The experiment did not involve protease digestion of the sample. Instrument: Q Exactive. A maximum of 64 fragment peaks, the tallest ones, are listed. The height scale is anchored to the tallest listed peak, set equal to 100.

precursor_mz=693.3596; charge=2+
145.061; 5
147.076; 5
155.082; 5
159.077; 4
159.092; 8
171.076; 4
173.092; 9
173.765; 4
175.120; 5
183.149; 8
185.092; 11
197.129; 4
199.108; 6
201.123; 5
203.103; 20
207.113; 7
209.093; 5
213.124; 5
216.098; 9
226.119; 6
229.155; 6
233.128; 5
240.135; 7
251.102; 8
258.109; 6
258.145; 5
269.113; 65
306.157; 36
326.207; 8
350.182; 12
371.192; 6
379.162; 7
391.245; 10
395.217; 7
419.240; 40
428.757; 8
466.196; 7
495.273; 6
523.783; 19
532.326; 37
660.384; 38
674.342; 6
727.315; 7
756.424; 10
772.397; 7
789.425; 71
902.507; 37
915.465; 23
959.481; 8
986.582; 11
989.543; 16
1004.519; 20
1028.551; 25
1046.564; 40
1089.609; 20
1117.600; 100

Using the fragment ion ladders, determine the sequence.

Precursor record: m/z 693.3596 | charge 2+ | neutral mass 1384.705 Da.

In the b series, reading runs from the N-terminus and begins at a proton (1.007):
b? 306.157: +305.150 = a gap that this step does not resolve
b? 419.240: +113.083 = L/I
b? 532.326: +113.086 = L/I
b? 660.384: +128.058 = Q
b? 789.425: +129.041 = E
b? 902.507: +113.082 = L/I
b? 989.543: +87.036 = S
b? 1046.564: +57.021 = G
b? 1117.600: +71.036 = A
Subtract the last b ion from the whole peptide (MH+, less water): 250.10 = a gap consistent with S + Y

These singly charged ions give only part of the sequence: [305.150]LLQELSGA[250.10]. L stands for leucine or isoleucine, which have the same mass.

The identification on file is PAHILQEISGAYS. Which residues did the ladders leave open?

The gap of 305.150 is PAH, calculated 305.149.
The gap of 250.10 is YS, calculated 250.095.
Total: 1384.699 Da calculated, 1384.705 Da from the precursor.

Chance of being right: 99%
Ion assignments: y2 at 269.113, b3 at 306.157, b4 at 419.240, b5 at 532.326, b6 at 660.384, b7 at 789.425, b7++ at 395.217, b8 at 902.507, b9 at 989.543, b9++ at 495.273, b10 at 1046.564, b10++ at 523.783, b11 at 1117.600, y2-H2O at 251.102, y4-H2O at 379.162, y5-H2O at 466.196, b7-NH3 at 772.397, b10-H2O at 1028.551, a4 at 391.245, a11 at 1089.609, internal-SG at 145.061, internal-IS at 201.123, internal-SGA at 216.098, internal-ISG-H2O at 240.135, internal-QE at 258.109, internal-ISG at 258.145, internal-LQE at 371.192